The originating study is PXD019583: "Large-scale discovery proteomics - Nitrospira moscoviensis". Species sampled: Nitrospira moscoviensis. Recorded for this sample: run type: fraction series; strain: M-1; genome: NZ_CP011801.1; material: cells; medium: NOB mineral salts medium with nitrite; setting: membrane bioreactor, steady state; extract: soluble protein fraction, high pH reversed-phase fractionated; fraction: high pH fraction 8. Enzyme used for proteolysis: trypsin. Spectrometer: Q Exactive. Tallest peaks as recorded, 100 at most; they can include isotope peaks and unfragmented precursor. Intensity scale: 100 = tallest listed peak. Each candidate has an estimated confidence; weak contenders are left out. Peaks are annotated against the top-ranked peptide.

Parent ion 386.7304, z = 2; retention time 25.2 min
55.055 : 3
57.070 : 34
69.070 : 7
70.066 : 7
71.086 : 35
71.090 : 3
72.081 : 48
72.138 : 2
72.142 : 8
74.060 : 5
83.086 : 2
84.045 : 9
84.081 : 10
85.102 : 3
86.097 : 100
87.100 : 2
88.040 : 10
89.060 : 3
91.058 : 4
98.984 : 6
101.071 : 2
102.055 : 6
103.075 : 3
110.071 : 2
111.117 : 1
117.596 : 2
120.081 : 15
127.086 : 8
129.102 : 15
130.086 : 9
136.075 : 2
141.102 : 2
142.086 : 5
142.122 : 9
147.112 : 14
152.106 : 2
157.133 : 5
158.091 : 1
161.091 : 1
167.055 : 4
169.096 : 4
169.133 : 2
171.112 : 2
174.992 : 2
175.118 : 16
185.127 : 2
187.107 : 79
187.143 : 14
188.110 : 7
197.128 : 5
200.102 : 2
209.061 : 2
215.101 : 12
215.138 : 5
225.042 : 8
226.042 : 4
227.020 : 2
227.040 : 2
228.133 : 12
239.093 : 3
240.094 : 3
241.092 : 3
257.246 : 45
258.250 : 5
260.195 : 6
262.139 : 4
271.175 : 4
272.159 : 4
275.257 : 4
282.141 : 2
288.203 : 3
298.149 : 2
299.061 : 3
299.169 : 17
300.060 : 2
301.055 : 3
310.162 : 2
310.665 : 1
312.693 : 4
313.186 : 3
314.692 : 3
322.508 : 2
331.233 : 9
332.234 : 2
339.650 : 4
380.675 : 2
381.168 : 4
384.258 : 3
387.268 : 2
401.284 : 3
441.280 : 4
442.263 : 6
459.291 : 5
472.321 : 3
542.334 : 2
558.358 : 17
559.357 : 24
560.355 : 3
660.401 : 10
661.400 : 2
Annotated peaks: 147.112 y(1), 260.195 y(2), 331.233 y(3), 459.291 y(4), 558.358 y(5), 215.101 b(2), 129.102 y(1)-H2O, 130.086 y(1)-NH3, 441.280 y(4)-H2O, 442.263 y(4)-NH3, 88.040 a(1), 187.107 a(2), 299.169 internal VQA, 313.186 internal QAL, 72.081 V immonium, 84.045 Q-NH3 immonium, 84.081 K-NH3 immonium, 86.097 L/I immonium, 101.071 Q immonium, 87.100 L/I immonium isotope, 188.110 a(2) isotope, 332.234 y(3) isotope
Call: DVVQALK
Assignment confidence: confident, 99%
Other candidates: none in contention
Modifications: none
Formula: C34H61N9O11
Monoisotopic mass: 771.4491 Da
Cleavages seen: 5 of 6
Precursor neutral mass: 771.446 Da
Probable second peptide in the scan: ITSALIR, charge 2, m/z 387.25; its peaks: 175.118 y(1), 215.138 b(2), 288.203 y(2), 401.284 y(3), 472.321 y(4), 559.357 y(5), 660.401 y(6)